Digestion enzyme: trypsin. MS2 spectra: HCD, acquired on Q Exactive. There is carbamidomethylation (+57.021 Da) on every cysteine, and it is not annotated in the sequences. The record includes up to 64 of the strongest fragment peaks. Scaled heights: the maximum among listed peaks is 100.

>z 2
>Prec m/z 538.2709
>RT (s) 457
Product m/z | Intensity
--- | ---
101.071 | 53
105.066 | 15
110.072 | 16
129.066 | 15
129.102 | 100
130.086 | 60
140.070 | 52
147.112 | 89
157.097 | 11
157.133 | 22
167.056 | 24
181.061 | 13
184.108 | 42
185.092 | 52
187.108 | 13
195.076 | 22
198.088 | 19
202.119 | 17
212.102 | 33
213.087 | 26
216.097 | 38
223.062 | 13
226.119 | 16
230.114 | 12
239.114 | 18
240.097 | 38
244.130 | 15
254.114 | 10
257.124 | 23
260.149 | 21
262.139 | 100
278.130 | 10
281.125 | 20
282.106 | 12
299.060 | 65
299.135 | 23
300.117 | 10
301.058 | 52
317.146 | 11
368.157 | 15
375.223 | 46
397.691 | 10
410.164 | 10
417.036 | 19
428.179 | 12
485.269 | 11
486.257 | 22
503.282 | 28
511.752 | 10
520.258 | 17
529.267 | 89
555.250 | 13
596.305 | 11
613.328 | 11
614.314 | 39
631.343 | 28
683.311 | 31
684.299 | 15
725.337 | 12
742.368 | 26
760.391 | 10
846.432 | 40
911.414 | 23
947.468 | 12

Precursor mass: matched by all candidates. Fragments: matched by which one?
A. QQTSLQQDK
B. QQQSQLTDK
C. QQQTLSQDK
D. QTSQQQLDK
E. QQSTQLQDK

D
Matches among the b and y ions: 5 for A, 4 for B, 5 for C, 9 for D and 6 for E.

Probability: 99%
What each peak is:
101.071	a1
129.102	y1-H2O
130.086	y1-NH3
147.112	y1
198.088	internal-SQ-H2O
202.119	a2
212.102	b2-H2O
213.087	b2-NH3
216.097	internal-SQ
230.114	b2
244.130	y2-H2O
257.124	internal-QQ
262.139	y2
299.135	b3-H2O
300.117	b3-NH3
317.146	b3
375.223	y3
428.179	b4-NH3
485.269	y4-H2O
486.257	y4-NH3
503.282	y4
529.267	prec-H2O²⁺
555.250	b5-H2O
613.328	y5-H2O
614.314	y5-NH3
631.343	y5
683.311	b6-H2O
684.299	b6-NH3
742.368	y6-NH3
846.432	y7
911.414	b8-H2O
947.468	y8